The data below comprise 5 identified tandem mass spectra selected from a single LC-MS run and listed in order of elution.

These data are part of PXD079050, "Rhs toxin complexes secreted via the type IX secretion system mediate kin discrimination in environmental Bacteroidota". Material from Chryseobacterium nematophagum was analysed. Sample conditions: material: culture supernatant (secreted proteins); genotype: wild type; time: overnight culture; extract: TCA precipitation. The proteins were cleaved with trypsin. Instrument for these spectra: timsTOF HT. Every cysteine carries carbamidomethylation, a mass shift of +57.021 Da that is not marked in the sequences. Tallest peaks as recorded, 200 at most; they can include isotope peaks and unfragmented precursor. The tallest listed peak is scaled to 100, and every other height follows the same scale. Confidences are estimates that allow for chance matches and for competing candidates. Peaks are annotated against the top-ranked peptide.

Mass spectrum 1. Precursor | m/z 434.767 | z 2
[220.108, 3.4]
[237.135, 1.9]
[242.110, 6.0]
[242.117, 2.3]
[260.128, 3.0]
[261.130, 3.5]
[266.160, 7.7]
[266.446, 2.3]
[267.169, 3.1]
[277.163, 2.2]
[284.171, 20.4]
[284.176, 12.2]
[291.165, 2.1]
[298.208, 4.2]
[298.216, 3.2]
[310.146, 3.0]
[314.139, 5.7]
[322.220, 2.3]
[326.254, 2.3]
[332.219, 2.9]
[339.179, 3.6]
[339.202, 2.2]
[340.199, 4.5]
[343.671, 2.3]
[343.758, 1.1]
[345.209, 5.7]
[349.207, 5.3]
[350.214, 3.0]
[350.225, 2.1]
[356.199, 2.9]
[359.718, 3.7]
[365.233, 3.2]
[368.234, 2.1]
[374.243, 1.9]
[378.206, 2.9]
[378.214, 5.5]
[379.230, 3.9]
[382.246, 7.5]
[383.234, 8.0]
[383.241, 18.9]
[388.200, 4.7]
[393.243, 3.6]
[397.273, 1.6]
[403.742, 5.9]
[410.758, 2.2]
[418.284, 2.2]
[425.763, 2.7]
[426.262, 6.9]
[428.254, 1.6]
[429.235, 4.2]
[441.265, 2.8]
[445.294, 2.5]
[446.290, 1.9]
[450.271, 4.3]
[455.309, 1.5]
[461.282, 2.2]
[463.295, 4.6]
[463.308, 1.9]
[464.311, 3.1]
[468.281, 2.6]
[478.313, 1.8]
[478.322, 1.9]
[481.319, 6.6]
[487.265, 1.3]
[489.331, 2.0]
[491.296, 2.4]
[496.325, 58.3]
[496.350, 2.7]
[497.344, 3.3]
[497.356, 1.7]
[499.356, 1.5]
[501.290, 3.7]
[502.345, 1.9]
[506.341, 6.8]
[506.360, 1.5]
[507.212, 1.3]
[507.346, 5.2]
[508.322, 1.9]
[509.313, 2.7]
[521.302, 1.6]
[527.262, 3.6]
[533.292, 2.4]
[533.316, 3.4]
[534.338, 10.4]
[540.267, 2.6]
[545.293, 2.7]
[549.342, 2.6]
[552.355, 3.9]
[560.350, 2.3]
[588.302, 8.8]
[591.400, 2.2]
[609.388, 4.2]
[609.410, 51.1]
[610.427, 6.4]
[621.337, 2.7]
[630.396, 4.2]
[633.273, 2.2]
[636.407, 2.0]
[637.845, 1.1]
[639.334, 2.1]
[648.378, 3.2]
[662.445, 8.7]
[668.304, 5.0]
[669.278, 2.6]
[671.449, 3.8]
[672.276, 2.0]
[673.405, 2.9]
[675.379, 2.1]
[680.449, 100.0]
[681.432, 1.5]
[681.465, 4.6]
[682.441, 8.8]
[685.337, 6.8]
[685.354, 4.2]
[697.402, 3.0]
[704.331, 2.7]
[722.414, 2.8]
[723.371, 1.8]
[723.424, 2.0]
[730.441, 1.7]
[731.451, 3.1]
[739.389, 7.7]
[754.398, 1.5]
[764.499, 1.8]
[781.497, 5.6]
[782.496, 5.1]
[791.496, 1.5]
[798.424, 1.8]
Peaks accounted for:
284.171  y2 +HK
383.241  y3 +V
496.325  y4 +L
609.410  y5 +I
680.449  y6 +A
781.497  y7 +T
260.128  b3 +STA
722.414  b7
266.160  y2-H2O
365.233  y3-H2O
478.313  y4-H2O
332.219  y6-NH3++
382.246  y7-H2O++
242.110  b3-H2O
468.281  b5-H2O
425.763  parent-H2O++
237.135  VH internal
298.216  AIL internal
463.308  ILVH internal
723.424  b7 iso1
782.496  y7 iso1
Shortlist:
  STAILVHK	0.99
Share of listed intensity explained: 46%
Bonds covered: 7 of 7
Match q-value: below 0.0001

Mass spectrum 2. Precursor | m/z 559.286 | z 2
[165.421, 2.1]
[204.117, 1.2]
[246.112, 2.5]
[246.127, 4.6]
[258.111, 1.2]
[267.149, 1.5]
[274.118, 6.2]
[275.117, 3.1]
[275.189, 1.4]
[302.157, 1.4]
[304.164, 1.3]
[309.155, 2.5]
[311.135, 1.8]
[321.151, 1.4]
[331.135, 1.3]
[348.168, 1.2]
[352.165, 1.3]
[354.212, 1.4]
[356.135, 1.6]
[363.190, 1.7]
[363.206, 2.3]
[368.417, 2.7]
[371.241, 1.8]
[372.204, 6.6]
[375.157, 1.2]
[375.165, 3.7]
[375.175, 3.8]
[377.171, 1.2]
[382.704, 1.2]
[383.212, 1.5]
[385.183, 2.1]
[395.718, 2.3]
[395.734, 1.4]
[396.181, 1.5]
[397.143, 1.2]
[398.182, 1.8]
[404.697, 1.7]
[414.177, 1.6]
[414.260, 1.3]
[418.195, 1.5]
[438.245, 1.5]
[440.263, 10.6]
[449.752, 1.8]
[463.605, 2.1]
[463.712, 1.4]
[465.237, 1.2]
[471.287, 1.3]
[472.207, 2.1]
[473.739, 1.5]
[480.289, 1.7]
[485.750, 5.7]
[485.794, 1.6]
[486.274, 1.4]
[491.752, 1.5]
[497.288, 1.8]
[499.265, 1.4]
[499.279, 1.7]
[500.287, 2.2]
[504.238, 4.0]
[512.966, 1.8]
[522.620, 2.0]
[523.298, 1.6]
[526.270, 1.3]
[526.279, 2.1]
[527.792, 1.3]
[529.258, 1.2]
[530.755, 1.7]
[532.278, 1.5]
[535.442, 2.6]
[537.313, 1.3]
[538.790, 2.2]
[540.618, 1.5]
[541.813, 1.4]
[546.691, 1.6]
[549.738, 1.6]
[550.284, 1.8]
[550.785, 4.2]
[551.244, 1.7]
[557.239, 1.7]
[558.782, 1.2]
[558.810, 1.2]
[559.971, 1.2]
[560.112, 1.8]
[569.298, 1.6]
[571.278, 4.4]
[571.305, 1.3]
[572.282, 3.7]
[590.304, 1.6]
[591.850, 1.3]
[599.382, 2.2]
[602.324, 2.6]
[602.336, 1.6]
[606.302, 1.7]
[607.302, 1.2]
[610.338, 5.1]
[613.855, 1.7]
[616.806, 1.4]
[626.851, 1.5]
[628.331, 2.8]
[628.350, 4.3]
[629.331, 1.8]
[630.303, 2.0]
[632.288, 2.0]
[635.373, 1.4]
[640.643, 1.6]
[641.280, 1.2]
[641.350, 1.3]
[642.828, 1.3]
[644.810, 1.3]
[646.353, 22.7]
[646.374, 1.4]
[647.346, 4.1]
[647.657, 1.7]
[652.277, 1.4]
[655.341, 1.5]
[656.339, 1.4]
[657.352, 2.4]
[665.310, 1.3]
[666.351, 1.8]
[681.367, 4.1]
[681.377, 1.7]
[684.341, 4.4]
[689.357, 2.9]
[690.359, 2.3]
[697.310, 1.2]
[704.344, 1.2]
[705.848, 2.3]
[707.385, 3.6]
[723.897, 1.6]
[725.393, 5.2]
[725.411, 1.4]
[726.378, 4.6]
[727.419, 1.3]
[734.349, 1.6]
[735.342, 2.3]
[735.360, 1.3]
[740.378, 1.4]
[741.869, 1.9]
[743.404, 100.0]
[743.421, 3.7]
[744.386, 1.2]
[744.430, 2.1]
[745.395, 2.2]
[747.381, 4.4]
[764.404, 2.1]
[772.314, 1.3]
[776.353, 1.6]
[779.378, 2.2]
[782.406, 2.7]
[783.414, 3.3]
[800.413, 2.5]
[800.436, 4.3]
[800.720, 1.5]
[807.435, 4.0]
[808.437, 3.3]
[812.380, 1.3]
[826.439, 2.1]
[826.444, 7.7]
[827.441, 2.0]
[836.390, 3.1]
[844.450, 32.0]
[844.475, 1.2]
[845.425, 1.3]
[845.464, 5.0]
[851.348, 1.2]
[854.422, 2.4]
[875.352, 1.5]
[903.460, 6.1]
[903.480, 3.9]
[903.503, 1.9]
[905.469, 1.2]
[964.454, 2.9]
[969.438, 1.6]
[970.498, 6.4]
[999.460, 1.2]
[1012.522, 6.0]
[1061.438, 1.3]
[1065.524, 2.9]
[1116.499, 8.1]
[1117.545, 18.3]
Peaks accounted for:
371.241  y3 +PVR
646.353  y6 +STS
743.404  y7 +P
372.204  y7++
844.450  y8 +T
274.118  b2 +SW
375.165  b3 +T
354.212  y3-NH3
440.263  y4-H2O
725.393  y7-H2O
726.378  y7-NH3
826.439  y8-H2O
1012.522  y9-H2O
246.127  a2
550.284  parent-H2O++
827.441  y8-H2O iso1
Shortlist:
  SWTPSTSPVR	0.90
Share of listed intensity explained: 37%
Bonds covered: 4 of 9
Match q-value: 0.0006

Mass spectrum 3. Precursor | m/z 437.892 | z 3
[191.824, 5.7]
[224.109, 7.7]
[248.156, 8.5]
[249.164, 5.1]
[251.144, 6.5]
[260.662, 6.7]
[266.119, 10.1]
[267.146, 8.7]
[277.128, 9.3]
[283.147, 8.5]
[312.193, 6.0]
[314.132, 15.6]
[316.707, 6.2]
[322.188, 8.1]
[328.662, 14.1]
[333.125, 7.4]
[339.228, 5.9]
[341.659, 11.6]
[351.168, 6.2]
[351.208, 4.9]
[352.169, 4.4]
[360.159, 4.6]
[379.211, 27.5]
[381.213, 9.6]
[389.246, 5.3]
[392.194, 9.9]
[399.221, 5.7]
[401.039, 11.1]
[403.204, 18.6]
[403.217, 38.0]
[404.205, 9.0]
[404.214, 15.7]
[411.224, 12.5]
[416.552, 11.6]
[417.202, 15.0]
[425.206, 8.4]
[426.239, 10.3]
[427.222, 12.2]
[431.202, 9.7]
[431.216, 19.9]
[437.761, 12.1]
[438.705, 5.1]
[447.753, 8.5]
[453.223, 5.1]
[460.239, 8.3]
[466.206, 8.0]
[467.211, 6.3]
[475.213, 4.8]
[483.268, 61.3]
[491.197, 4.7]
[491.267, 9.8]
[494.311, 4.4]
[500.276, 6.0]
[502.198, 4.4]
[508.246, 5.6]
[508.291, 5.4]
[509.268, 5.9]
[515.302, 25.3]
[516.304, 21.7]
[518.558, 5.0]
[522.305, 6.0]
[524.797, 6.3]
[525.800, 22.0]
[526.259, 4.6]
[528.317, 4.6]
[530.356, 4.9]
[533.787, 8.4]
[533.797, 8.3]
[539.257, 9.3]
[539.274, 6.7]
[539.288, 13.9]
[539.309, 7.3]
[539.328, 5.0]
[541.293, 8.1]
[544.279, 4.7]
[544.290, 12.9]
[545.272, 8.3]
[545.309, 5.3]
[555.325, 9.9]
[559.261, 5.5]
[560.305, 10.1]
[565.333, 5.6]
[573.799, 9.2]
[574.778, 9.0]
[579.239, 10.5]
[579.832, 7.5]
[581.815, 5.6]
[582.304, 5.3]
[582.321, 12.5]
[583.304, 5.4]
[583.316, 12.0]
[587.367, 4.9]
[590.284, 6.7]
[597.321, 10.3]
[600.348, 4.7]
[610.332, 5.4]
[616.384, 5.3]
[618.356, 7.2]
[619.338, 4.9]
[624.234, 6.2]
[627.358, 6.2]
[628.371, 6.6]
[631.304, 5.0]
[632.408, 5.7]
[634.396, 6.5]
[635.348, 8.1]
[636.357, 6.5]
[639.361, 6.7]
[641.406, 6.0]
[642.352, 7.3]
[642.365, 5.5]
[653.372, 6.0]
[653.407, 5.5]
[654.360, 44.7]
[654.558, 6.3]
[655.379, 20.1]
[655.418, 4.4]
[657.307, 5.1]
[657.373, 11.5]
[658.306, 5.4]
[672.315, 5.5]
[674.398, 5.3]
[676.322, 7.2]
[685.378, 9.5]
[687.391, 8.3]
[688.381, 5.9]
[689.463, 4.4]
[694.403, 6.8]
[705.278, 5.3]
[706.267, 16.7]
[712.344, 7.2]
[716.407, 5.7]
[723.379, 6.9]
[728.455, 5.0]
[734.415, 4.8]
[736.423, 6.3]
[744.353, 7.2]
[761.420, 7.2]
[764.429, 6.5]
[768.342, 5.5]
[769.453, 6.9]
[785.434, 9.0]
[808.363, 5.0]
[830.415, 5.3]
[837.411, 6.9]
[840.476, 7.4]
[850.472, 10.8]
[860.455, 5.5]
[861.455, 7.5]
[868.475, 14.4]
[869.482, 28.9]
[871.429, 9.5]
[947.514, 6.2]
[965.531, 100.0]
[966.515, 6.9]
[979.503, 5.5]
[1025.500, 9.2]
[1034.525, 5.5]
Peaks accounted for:
248.156  y2 +TK
411.224  y3 +Y
539.309  y4 +K
868.475  y7 +SEL
965.531  y8 +P
483.268  y8++
533.797  y9++ +T
634.396  y5-H2O
764.429  y6-NH3
850.472  y7-H2O
947.514  y8-H2O
524.797  y9-H2O++
581.815  y10-H2O++
582.304  y10-NH3++
574.778  b10-NH3++
314.132  PSE internal
Shortlist:
  MNTPSELKYTK	0.99
Share of listed intensity explained: 19%
Bonds covered: 6 of 10
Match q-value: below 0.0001
Organism: Chryseobacterium nematophagum

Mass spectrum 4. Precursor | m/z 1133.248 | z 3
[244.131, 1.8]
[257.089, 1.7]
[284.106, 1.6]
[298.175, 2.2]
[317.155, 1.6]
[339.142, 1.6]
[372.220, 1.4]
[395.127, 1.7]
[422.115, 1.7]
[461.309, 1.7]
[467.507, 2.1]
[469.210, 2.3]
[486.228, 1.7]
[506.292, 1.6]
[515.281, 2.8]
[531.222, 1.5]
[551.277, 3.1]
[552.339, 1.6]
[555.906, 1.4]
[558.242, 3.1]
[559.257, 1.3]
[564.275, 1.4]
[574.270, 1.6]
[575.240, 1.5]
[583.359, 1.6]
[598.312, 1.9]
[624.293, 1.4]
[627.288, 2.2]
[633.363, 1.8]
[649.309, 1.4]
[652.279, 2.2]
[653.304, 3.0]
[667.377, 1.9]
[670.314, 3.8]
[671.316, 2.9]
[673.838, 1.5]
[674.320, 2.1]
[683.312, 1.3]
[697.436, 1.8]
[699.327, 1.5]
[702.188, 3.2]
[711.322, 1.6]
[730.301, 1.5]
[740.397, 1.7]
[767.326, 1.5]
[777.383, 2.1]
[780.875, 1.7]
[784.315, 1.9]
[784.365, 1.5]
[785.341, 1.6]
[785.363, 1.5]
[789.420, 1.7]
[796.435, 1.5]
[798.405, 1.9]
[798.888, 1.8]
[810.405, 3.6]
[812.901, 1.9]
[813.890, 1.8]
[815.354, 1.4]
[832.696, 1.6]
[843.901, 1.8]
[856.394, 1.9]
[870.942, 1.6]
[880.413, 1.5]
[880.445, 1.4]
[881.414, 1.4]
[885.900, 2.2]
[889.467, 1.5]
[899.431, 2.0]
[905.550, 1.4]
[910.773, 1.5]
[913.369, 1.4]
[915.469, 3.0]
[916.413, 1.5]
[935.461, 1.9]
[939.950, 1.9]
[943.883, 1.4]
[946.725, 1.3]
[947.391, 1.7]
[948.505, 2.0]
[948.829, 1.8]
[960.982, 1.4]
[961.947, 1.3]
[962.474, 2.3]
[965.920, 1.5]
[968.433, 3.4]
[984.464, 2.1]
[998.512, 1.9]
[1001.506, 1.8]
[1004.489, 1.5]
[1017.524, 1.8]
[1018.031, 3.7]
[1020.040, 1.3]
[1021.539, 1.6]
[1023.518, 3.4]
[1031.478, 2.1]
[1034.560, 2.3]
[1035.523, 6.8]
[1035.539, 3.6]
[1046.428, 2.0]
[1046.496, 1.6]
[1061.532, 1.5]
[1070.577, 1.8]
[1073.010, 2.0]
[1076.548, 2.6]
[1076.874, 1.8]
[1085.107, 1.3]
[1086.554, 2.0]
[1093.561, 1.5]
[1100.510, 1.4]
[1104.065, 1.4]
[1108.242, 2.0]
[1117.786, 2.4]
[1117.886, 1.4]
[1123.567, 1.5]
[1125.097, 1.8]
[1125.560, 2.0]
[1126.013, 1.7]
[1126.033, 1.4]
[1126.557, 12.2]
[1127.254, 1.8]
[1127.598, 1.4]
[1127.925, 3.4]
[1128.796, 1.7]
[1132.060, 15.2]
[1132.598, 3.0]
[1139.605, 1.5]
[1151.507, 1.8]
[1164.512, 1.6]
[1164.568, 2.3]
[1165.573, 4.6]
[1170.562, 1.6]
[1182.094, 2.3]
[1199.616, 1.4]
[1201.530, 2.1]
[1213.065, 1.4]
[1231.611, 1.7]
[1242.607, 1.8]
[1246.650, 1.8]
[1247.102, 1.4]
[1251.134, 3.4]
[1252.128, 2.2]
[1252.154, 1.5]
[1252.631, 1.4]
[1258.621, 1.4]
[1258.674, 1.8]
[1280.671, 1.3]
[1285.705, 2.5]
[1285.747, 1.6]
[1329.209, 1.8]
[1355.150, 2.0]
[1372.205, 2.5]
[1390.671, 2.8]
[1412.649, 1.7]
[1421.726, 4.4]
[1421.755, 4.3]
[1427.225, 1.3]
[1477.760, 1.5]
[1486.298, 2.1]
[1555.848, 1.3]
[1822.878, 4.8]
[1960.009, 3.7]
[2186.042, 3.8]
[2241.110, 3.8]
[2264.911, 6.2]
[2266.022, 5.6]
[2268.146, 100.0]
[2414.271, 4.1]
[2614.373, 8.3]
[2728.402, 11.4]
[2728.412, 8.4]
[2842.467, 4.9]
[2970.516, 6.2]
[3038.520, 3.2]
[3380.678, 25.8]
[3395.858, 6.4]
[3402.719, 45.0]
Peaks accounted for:
461.309  y4
1035.539  y9
1164.568  y10 +E
1477.760  y13 +ISI
1020.040  y18++
2414.271  y21 +FVE
1251.134  y22++ +S
2614.373  y23 +L
2728.402  y24 +N
2970.516  y26 +EI
670.314  b6
784.365  b7 +N
984.464  b9 +LS
960.982  b17++
1017.524  b18++ +I
1182.094  b21++ +SIE
574.270  y10-NH3++
673.838  y12-H2O++
674.320  y12-NH3++
1125.097  y20-H2O++
1125.560  y20-NH3++
1242.607  y22-NH3++
767.326  b7-NH3
880.413  b8-NH3
1127.254  parent-H2O+++
671.316  b6 iso1
881.414  b8-NH3 iso1
1018.031  b18++ iso1
1127.598  parent-H2O+++ iso1
1127.925  parent-H2O+++ iso2
Shortlist:
  GNQQEINLSFVEKGNYVISIETENETVSKK	0.90
Share of listed intensity explained: 14%
Bonds covered: 11 of 29
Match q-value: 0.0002
Organism: Chryseobacterium nematophagum

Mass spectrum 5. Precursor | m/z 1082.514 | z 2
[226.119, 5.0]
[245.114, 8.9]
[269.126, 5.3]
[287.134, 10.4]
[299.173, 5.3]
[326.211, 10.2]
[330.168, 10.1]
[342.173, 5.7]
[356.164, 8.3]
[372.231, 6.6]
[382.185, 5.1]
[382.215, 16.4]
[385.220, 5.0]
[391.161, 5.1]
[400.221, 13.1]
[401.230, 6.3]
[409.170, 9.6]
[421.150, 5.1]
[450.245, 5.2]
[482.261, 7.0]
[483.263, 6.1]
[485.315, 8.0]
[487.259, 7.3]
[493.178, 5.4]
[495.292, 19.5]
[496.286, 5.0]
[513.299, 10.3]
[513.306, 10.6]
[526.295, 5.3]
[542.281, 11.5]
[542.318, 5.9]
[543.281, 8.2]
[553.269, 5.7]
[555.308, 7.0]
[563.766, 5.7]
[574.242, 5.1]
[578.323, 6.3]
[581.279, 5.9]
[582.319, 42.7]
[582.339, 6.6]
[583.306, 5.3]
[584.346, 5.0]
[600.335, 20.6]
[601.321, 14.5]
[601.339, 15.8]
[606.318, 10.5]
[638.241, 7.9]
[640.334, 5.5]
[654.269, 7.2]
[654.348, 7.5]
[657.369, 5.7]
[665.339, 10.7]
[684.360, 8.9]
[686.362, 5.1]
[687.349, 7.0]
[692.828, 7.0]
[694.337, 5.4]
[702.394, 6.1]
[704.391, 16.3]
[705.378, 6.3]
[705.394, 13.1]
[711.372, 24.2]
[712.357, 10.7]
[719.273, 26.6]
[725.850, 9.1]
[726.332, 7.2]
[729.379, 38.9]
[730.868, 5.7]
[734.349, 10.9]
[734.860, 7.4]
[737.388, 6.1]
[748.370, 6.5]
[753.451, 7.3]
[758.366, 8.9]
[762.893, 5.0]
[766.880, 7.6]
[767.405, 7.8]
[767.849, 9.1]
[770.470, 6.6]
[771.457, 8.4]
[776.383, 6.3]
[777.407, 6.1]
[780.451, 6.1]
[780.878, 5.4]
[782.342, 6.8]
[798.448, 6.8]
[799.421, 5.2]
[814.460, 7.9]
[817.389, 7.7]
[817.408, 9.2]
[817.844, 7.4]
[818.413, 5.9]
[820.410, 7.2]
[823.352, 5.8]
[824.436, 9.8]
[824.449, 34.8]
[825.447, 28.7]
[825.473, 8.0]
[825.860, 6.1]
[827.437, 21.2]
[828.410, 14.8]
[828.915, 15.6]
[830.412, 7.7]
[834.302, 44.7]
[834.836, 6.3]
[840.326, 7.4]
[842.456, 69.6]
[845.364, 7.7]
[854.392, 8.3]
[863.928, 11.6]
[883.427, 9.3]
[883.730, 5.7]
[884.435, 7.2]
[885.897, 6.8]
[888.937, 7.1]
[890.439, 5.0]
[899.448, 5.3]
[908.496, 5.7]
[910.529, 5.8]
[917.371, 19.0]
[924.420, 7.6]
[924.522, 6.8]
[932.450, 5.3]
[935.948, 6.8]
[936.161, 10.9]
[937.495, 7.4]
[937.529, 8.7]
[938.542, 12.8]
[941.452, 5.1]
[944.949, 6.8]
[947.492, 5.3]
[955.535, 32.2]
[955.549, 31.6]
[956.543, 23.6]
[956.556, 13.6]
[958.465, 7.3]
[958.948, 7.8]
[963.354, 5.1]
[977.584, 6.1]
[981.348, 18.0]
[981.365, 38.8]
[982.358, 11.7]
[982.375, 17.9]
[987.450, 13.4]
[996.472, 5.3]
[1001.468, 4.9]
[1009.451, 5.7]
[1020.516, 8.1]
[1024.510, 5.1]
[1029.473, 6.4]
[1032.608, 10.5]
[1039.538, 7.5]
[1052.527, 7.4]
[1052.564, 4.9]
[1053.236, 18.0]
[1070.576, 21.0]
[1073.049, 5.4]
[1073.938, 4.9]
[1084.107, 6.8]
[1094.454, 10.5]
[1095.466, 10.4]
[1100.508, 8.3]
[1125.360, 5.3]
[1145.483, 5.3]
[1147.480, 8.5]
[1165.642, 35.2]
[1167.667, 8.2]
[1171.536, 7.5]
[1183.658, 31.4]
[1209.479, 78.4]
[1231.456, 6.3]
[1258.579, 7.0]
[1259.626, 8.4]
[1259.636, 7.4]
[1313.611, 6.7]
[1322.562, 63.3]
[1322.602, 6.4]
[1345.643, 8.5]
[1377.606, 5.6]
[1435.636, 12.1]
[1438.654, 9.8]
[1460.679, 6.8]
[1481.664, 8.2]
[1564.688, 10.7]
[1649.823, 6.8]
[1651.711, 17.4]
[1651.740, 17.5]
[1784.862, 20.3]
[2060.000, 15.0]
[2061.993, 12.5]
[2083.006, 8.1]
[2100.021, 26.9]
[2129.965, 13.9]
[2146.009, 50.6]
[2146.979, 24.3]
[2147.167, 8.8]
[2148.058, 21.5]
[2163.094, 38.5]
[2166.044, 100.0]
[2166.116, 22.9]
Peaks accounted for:
409.170  y3 +DM[+15.9949]K
719.273  y5 +M[+15.9949]Y
834.302  y6 +D
981.365  y7 +F
1094.454  y8 +I
1209.479  y9 +D
1322.562  y10 +I
1435.636  y11 +L
1564.688  y12 +E
1651.711  y13 +S
287.134  b3 +GQT
400.221  b4 +I
513.306  b5 +L
600.335  b6 +S
729.379  b7 +E
842.456  b8 +L
955.549  b9 +I
1070.576  b10 +D
1183.658  b11 +I
391.161  y3-H2O
917.371  y7-CH4SO
963.354  y7-H2O
1145.483  y9-CH4SO
817.844  y13-NH3++
269.126  b3-H2O
495.292  b5-H2O
582.319  b6-H2O
583.306  b6-NH3
711.372  b7-H2O
712.357  b7-NH3
824.449  b8-H2O
937.529  b9-H2O
1052.564  b10-H2O
1165.642  b11-H2O
330.168  LSE internal
601.339  b6 iso1
825.447  b8-H2O iso1
956.556  b9 iso1
982.375  y7 iso1
1095.466  y8 iso1
Shortlist:
  GQTILSELIDIFDM[+15.9949]YDM[+15.9949]K	0.99
Share of listed intensity explained: 37%
Bonds covered: 12 of 17
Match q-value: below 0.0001